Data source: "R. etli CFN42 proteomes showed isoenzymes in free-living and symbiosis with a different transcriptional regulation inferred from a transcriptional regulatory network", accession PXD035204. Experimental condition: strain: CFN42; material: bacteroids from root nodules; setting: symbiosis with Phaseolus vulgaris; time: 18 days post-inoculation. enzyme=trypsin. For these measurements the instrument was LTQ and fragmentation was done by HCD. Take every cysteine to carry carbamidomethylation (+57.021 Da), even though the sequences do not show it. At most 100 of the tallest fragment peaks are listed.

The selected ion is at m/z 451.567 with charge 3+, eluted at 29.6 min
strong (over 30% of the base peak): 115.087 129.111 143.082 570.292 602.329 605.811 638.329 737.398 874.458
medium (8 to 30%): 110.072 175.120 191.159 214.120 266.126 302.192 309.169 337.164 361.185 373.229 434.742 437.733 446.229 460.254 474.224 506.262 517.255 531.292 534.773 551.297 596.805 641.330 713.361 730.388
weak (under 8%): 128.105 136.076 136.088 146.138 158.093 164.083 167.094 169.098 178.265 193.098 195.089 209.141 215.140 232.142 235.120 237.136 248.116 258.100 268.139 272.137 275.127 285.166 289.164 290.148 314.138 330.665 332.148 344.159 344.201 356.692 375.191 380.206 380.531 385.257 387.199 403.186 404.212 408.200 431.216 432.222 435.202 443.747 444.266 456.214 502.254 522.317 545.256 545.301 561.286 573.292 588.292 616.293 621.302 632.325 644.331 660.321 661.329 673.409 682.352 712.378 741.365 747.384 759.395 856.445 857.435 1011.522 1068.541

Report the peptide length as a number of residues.
A total of 13 residues.

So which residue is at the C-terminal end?
R (arginine).

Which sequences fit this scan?
AAAAGHHVSVYNR
Assignment confidence: 0.99
Other possibilities: none

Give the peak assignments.
110.072 [imm. H], 115.087 [a2], 136.076 [imm. Y], 143.082 [b2], 158.093 [y1-17], 167.094 [int(GH-28)], 175.120 [y1], 195.089 [int(GH)], 209.141 [int(HV-28)], 214.120 [b3], 237.136 [int(HV)], 266.126 [int(AGH)], 272.137 [y2-17], 275.127 [int(HH)], 289.164 [y2], 332.148 [int(GHH)], 337.164 [int(AAGH)], 380.531 [y10^3], 403.186 [int(AGHH)], 404.212 [y11^3], 431.216 [int(GHHV)], 435.202 [y3-17], 437.733 [y7^2], 506.262 [y8^2], 534.773 [y9^2], 551.297 [y4], 561.286 [y10-18^2], 570.292 [y10^2], 596.805 [y11-18^2], 605.811 [y11^2], 616.293 [b7], 621.302 [y5-17], 632.325 [y12-18^2], 638.329 [y5], 641.330 [y12^2], 737.398 [y6], 856.445 [y7-18], 857.435 [y7-17], 874.458 [y7], 1011.522 [y8], 1068.541 [y9]